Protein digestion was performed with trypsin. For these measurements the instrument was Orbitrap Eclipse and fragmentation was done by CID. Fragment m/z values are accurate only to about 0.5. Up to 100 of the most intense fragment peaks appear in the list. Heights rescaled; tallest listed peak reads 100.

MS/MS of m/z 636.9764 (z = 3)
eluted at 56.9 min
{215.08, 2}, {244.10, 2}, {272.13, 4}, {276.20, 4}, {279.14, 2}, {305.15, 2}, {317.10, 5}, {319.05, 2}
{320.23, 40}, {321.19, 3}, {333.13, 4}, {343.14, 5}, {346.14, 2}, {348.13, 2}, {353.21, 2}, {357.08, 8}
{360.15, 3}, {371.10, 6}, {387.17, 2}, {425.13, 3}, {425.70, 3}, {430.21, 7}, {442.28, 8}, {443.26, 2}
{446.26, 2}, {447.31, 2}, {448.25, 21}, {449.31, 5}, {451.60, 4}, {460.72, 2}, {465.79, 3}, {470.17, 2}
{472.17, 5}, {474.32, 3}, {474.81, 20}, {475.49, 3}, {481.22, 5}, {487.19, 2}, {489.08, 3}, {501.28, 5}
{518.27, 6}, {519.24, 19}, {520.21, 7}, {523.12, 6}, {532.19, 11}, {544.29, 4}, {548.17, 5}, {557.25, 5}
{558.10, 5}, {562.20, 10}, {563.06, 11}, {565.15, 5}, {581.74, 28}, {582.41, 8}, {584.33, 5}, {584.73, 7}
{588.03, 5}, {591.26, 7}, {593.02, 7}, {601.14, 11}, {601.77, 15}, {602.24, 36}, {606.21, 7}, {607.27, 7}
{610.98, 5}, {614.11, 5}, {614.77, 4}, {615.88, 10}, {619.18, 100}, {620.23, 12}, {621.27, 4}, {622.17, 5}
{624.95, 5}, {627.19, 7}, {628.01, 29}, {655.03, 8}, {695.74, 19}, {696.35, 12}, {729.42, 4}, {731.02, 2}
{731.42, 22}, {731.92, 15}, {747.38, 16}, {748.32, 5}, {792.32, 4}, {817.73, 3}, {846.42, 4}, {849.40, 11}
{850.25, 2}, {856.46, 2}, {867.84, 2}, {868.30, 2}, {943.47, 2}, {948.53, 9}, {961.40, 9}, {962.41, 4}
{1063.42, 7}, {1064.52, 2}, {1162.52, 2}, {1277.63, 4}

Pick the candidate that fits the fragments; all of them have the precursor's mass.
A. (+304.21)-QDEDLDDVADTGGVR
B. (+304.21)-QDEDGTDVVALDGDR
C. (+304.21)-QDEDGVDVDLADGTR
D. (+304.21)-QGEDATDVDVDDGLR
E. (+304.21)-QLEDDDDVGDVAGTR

C
Matched b and y ions per candidate: 3 for A, 3 for B, 16 for C, 3 for D and 2 for E.

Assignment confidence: 99%
Annotation:
y2	276.20
y3	333.13
y4-H2O	430.21
y4	448.25
y4 isotope	449.31
b6^2	474.81
y9^2	481.22
y5-H2O	501.28
y5	519.24
y5 isotope	520.21
b7^2	532.19
b8^2	581.74
b10^2	695.74
b11^2	731.42
y7	747.38
y7 isotope	748.32
b4	792.32
y8	846.42
b5	849.40
b5 isotope	850.25
b6	948.53
y9	961.40
y9 isotope	962.41
b7	1063.42
b7 isotope	1064.52
b8	1162.52
b9	1277.63